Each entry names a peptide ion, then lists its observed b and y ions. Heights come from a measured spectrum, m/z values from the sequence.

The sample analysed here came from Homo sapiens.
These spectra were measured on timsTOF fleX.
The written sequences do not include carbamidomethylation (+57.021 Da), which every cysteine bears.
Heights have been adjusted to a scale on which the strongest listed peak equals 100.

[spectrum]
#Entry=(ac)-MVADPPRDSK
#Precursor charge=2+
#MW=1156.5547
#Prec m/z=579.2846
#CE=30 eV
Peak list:
(234.145, 14) [y2] (273.127, 13) [b2] (344.164, 11) [b3] (349.172, 9) [y3] (459.191, 10) [b4]
(556.244, 6) [b5] (602.326, 24) [y5] (699.378, 100) [y6] (809.397, 2) [b7] (814.405, 28) [y7]
(885.442, 21) [y8] (924.424, 7) [b8] (984.511, 7) [y9] (1011.456, 12) [b9]

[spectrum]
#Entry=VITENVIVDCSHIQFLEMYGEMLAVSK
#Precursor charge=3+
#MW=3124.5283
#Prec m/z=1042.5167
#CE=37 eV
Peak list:
(234.145, 89) [y2] (333.213, 79) [y3] (404.250, 87) [y4] (443.250, 66) [b4] (557.293, 12) [b5]
(564.775, 23) [y10^2] (648.375, 62) [y6] (656.361, 70) [b6] (759.373, 79) [y13^2] (769.445, 32) [b7]
(777.417, 42) [y7] (804.906, 77) [b14^2] (834.439, 60) [y8] (868.514, 23) [b8] (934.982, 68) [b16^2]
(983.541, 36) [b9] (997.502, 46) [y9] (999.504, 68) [b17^2] (1065.024, 63) [b18^2] (1072.005, 41) [y18^2]
(1128.543, 41) [y10] (1129.518, 82) [y19^2] (1146.556, 40) [b19^2] (1179.052, 100) [y20^2] (1230.604, 9) [b11]
(1235.594, 61) [y21^2] (1285.129, 45) [y22^2] (1342.150, 43) [y23^2] (1370.669, 68) [y12] (1457.195, 45) [y25^2]

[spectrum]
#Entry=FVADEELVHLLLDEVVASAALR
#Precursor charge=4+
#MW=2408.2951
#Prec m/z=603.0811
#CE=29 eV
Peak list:
(247.144, 73) [b2] (430.277, 38) [y4] (517.309, 61) [y5] (520.756, 79) [b9^2] (588.346, 89) [y6]
(687.415, 50) [y7] (690.382, 100) [b12^2] (747.896, 38) [b13^2] (804.377, 57) [b7] (812.417, 62) [b14^2]
(1153.589, 9) [b10] (1266.673, 21) [b11]

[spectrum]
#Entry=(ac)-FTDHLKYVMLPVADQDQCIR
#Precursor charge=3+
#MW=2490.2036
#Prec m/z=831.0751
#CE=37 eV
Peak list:
(288.203, 30) [y2] (410.193, 36) [y6^2] (448.234, 42) [y3] (467.706, 28) [y7^2] (474.235, 42) [b7^2]
(503.225, 31) [y8^2] (523.769, 35) [b8^2] (576.292, 29) [y4] (589.289, 62) [b9^2] (601.285, 100) [y10^2]
(645.831, 25) [b10^2] (657.827, 35) [y11^2] (691.319, 29) [y5] (694.358, 33) [b11^2] (743.892, 45) [b12^2]
(779.410, 38) [b13^2] (784.399, 23) [b6] (819.378, 28) [y6] (900.953, 26) [b15^2] (934.405, 53) [y7]
(947.462, 27) [b7] (958.467, 23) [b16^2] (1005.442, 39) [y8] (1043.532, 5) [y17^2] (1046.531, 67) [b8]
(1102.511, 34) [b18^2] (1104.510, 5) [y9] (1177.571, 45) [b9] (1201.563, 55) [y10] (1290.655, 11) [b10]
(1314.647, 16) [y11]

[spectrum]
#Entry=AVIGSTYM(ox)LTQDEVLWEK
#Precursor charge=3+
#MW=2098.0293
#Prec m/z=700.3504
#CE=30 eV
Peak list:
(276.155, 98) [y2] (462.235, 52) [y3] (575.319, 93) [y4] (803.430, 54) [y6] (839.397, 55) [b8]
(908.427, 100) [y15^2] (918.457, 46) [y7] (964.969, 96) [y16^2] (1046.515, 70) [y8] (1147.563, 19) [y9]
(1260.647, 53) [y10]

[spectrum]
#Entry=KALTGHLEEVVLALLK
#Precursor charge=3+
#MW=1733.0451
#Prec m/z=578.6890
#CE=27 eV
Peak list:
(313.223, 69) [b3] (425.743, 89) [b8^2] (490.264, 79) [b9^2] (539.798, 52) [b10^2] (557.402, 69) [y5]
(589.332, 85) [b11^2] (608.352, 86) [b6] (645.874, 100) [b12^2] (656.471, 41) [y6] (681.393, 60) [b13^2]
(711.422, 62) [y13^2] (755.539, 26) [y7] (767.964, 42) [y14^2] (794.477, 41) [b15^2] (803.482, 58) [y15^2]
(884.582, 33) [y8] (979.521, 53) [b9] (1013.624, 25) [y9] (1078.589, 47) [b10] (1126.708, 53) [y10]

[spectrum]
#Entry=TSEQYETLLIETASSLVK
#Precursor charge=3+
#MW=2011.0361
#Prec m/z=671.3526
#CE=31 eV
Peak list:
(359.265, 64) [y3] (446.188, 45) [b4] (446.297, 78) [y4] (474.274, 90) [y9^2] (533.329, 28) [y5]
(587.358, 49) [y11^2] (604.366, 95) [y6] (609.251, 66) [b5] (705.414, 100) [y7] (738.294, 77) [b6]
(834.457, 100) [y8] (839.342, 40) [b7] (947.541, 56) [y9] (952.426, 60) [b8] (1060.625, 57) [y10]
(1065.510, 56) [b9]

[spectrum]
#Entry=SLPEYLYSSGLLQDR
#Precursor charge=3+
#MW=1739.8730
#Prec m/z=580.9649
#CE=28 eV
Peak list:
(290.146, 75) [y2] (394.717, 100) [y7^2] (418.204, 74) [y3] (531.289, 77) [y4] (644.373, 60) [y5]
(701.394, 26) [y6] (703.366, 41) [b6] (770.886, 73) [y13^2] (788.426, 72) [y7] (827.428, 9) [y14^2]
(866.429, 57) [b7] (875.458, 25) [y8] (1038.521, 36) [y9] (1097.515, 78) [b10] (1151.605, 43) [y10]

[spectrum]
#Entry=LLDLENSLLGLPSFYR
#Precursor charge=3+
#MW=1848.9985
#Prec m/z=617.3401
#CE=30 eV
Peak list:
(335.171, 75) [y5^2] (572.283, 74) [y4] (584.329, 88) [b5] (669.336, 100) [y5] (782.420, 74) [y6]
(785.404, 68) [b7] (839.441, 72) [y7] (898.488, 60) [b8] (952.525, 46) [y8] (1068.594, 24) [b10]

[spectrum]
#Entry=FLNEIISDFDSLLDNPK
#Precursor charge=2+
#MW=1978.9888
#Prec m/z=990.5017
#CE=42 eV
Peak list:
(358.208, 53) [y3] (473.235, 45) [y4] (504.245, 100) [b4] (586.320, 53) [y5] (617.329, 88) [b5]
(699.404, 51) [y6] (730.413, 44) [b6] (786.436, 55) [y7] (817.445, 94) [b7] (901.463, 11) [y8]
(932.472, 20) [b8] (1048.531, 50) [y9] (1163.558, 63) [y10] (1250.590, 40) [y11] (1281.600, 40) [b11]
(1363.674, 10) [y12] (1476.758, 40) [y13] (1605.801, 9) [y14]

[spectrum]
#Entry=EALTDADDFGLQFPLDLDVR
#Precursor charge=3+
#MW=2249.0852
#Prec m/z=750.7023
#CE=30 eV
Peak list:
(414.235, 100) [y7^2] (415.219, 59) [b4] (487.769, 71) [y8^2] (502.298, 45) [y4] (601.283, 35) [b6]
(617.325, 52) [y5] (636.851, 95) [y11^2] (730.409, 32) [y6] (827.462, 85) [y7] (831.337, 52) [b8]
(860.931, 73) [y15^2] (974.531, 59) [y8] (978.405, 47) [b9] (1035.427, 43) [b10] (1148.511, 38) [b11]
(1272.695, 10) [y11] (1276.569, 27) [b12]

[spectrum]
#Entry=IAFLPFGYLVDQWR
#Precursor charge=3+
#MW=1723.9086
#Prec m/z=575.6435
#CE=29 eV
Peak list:
(332.197, 51) [b3] (361.198, 22) [y2] (408.722, 59) [y6^2] (445.281, 27) [b4] (489.257, 41) [y3]
(490.253, 45) [y7^2] (518.764, 40) [y8^2] (542.334, 24) [b5] (592.298, 78) [y9^2] (604.284, 44) [y4]
(640.825, 38) [y10^2] (689.402, 46) [b6] (697.367, 60) [y11^2] (703.352, 100) [y5] (746.424, 46) [b7]
(816.436, 33) [y6] (909.487, 62) [b8] (979.500, 6) [y7] (1022.571, 29) [b9] (1036.521, 18) [y8]